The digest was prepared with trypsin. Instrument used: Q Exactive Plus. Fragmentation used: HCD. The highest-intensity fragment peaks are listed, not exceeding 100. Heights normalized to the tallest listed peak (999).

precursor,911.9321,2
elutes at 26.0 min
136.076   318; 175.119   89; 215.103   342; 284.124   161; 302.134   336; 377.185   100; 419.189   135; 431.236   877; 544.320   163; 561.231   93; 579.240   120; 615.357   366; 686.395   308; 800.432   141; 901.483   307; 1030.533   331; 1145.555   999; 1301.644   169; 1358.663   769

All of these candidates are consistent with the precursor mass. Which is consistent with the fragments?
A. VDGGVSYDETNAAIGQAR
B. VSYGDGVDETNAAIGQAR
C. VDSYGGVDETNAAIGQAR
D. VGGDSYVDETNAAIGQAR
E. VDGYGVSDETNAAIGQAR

VDSYGGVDETNAAIGQAR, option C. Tally of matched b and y ions: 10 for A, 11 for B, 14 for C, 10 for D and 10 for E.

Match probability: 0.99
Peak identities: {"136.076": "Y immonium", "175.119": "y1", "215.103": "b2", "284.124": "b3-H2O", "302.134": "b3", "431.236": "y4", "544.320": "y5", "561.231": "b6-H2O", "579.240": "b6", "615.357": "y6", "686.395": "y7", "800.432": "y8", "901.483": "y9", "1030.533": "y10", "1145.555": "y11", "1301.644": "y13", "1358.663": "y14"}